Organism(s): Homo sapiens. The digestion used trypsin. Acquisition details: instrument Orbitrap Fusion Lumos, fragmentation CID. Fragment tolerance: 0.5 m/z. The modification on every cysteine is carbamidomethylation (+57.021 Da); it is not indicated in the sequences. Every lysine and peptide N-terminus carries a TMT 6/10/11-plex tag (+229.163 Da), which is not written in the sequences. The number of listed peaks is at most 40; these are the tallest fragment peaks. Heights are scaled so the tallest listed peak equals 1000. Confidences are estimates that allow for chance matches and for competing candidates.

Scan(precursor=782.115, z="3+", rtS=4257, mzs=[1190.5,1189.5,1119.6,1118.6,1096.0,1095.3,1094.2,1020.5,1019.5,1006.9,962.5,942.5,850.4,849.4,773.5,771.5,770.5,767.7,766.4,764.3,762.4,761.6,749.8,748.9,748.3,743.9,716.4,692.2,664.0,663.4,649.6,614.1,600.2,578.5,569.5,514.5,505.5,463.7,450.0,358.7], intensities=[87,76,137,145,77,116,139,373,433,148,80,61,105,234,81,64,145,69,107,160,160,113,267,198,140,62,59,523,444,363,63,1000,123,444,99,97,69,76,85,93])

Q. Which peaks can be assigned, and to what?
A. 762.4 y_7, 849.4 y_8, 962.5 y_9, 1019.5 y_10, 1118.6 y_11, 1189.5 y_12, 766.4 y_15++, 716.4 b_2, 358.7 b_2++, 463.7 b_4++, 514.5 b_5++, 578.5 b_6++, 614.1 b_7++, 663.4 b_8++, 692.2 b_9++, 748.9 b_10++, 942.5 b_14++, 1006.9 b_15++, 850.4 y_8 iso1

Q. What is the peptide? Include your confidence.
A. KEPLTQAVGLSTQAEGTR [99%]

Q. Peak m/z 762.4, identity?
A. mz=762.4; ion=y_7; description=the last 7 residues (TQAEGTR), charge 1+

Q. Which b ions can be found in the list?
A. b2, b4, b5, b6, b7, b8, b9, b10, b14 and b15.